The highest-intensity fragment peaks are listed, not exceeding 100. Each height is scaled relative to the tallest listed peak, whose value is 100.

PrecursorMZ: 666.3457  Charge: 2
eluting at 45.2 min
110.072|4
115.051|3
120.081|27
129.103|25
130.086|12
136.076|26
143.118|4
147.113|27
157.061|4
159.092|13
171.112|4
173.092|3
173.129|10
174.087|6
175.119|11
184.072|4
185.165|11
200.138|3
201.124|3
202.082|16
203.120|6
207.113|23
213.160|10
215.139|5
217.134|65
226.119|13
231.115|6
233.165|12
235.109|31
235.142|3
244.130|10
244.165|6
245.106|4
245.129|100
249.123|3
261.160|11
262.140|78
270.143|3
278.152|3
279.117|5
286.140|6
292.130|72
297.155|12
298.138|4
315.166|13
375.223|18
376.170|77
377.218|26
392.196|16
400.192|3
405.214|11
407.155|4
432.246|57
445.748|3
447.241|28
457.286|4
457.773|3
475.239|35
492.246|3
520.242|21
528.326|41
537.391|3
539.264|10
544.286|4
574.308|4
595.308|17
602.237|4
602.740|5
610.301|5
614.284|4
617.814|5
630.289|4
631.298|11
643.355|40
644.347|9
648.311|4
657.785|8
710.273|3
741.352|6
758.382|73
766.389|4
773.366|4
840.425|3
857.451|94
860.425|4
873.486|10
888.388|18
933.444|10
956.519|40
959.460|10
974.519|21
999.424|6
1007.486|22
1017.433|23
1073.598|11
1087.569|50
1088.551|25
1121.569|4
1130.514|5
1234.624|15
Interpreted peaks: y1 = 147.113, y2 = 244.165, y4 = 457.286, y5 = 528.326, y6 = 643.355, y7 = 758.382, y8 = 857.451, y9 = 956.519, y10 = 1087.569, y10²⁺ = 544.286, y11 = 1234.624, y11²⁺ = 617.814, b2 = 245.129, b3 = 376.170, b4 = 475.239, b5 = 574.308, y1-H2O = 129.103, y1-NH3 = 130.086, y7-NH3 = 741.352, y8-NH3 = 840.425, a2 = 217.134, a4 = 447.241, int MV-CO = 203.120, int MV = 231.115, int FM = 279.117, F immonium = 120.081
Matches: {"PFMVVN[Deamidated]DAGRPK": "firm, 99%"}
Chemical formula: C59H94N16O17S
Calculated monoisotopic mass: 1330.6704 Da
Precursor mass error: +4.9 ppm
Cleavages seen: 10 of 11
Organism: Homo sapiens
Order taken from the database: G9-R10

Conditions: The sample originates from Homo sapiens. Acquired with HCD fragmentation.